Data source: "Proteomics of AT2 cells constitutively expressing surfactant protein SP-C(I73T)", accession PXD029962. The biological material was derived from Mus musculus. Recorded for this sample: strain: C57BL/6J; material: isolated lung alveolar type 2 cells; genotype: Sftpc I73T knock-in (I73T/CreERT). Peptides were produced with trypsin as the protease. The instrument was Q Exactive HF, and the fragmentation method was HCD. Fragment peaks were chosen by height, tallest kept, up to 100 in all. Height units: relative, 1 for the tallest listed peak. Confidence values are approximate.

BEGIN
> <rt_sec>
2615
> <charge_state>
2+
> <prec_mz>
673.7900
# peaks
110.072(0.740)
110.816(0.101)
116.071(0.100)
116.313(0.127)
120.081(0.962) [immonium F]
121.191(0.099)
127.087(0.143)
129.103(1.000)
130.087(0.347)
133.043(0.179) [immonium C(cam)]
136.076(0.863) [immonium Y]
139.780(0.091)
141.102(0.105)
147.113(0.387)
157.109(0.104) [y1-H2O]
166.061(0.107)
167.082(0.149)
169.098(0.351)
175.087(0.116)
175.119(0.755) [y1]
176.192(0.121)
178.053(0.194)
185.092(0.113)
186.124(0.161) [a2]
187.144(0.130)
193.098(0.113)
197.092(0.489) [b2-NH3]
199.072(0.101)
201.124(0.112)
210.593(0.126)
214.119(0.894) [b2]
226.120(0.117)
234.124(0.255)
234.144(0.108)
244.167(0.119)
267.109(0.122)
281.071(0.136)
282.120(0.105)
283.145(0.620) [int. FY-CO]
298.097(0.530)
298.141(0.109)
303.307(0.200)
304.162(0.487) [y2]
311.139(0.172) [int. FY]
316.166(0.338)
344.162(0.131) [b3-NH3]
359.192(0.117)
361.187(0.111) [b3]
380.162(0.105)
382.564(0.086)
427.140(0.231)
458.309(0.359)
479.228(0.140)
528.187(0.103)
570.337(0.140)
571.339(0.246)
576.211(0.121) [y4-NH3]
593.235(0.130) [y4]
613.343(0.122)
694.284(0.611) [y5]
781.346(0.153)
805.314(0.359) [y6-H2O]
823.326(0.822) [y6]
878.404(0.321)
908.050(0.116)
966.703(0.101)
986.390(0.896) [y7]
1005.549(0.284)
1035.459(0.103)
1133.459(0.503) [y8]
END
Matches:
1. VNFYETC(cam)EER [0.99]
Theoretical neutral mass: 1345.5609 Da
Explained intensity: 49%
Cleavages seen: 7 of 9
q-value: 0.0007
Neutral mass: 1345.565 Da